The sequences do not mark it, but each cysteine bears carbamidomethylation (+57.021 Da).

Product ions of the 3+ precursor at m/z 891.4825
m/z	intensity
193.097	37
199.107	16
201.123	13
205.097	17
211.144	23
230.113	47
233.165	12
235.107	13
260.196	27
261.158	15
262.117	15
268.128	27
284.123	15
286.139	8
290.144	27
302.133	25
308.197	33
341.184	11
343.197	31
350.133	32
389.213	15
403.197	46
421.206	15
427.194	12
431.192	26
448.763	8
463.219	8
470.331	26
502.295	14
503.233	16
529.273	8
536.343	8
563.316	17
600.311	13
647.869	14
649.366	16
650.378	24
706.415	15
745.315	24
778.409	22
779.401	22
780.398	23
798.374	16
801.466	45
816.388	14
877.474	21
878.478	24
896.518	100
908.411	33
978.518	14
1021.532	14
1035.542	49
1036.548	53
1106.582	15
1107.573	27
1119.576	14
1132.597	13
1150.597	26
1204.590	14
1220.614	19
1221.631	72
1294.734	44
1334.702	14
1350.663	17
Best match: TQLWASEPGTPPLPTSLPSQNPILK (90%)
Mods: none; Calculated mass: 2671.4221 Da; Error: +1.3 ppm; Intensity explained: 34%; Bond coverage: 10 of 24; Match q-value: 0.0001; Protein: Serrate RNA effector molecule homolog (SRRT, Q9BXP5); Location: 535-559; Species: Homo sapiens; Observed mass: 2671.426 Da; Residues the ladder does not order: T1-Q2, S6-E7, P8-T10, P11-L13, P14-L17, P18-N21, P22-I23, L24-K25
Peak assignments:
y(8) 896.518
b(2) 230.113
y(15)^2 801.466
y(12) 1294.734
internal-PPL 308.197
b(3) 343.197
y(2) 260.196
internal-PTS-H2O 268.128
y(4) 470.331
internal-PGTPPL 563.316
b(7)-H2O 798.374
internal-EPG 284.123
y(12)^2 647.869
b(7) 816.388
b(5) 600.311
internal-PSQN 427.194
b(4) 529.273
y(8)^2 448.763
internal-PTS 286.139

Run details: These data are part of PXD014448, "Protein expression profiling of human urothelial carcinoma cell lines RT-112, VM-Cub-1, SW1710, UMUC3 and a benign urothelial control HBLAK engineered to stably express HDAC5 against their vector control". The sample was sourced from Homo sapiens. Experimental condition: strain: HBLAK; material: cultured cells; genotype: empty vector control; health: benign urothelial; medium: CnT-Prime epithelial culture medium. Digestion enzyme: trypsin. Fragmentation was carried out by HCD, with Q Exactive as the instrument.